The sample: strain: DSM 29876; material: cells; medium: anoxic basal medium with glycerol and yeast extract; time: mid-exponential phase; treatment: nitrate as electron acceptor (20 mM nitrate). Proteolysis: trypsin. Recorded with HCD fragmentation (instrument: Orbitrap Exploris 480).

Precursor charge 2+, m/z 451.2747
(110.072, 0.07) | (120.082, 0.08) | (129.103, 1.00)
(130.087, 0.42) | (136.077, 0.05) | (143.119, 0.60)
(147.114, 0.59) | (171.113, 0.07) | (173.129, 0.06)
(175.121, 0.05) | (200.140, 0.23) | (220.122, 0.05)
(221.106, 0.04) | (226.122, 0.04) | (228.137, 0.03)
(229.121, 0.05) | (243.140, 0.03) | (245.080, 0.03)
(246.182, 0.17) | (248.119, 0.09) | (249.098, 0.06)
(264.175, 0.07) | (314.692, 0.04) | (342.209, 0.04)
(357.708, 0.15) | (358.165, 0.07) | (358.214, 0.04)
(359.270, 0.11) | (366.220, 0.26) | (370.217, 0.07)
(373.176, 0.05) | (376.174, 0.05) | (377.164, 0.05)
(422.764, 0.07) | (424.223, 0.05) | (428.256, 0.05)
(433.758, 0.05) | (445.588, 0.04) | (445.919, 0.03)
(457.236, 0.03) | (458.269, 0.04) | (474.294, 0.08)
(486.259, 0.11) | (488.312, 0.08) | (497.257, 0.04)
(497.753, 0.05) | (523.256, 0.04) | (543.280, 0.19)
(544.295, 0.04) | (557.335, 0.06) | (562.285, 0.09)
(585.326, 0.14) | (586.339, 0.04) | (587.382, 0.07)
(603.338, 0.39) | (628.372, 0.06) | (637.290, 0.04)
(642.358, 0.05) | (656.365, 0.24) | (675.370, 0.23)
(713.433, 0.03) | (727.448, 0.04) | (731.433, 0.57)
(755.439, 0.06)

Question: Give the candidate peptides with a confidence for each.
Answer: GLKEDIVK [confident, 99%]

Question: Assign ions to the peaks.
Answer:
  147.114 y1
  246.182 y2
  359.270 y3
  474.294 y4
  603.338 y5
  731.433 y6
  366.220 y6 2+
  422.764 y7 2+
  171.113 b2
  428.256 b4
  543.280 b5
  656.365 b6
  755.439 b7
  129.103 y1-H2O
  130.087 y1-NH3
  585.326 y5-H2O
  357.708 y6-NH3 2+
  143.119 a2
  628.372 a6
  229.121 int DI
  245.080 int ED
  358.165 int EDI
  373.176 int KED
  486.259 int LKED

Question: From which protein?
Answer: Hydroxylamine reductase (hcp, A0A8S0W699), residues 95 to 102.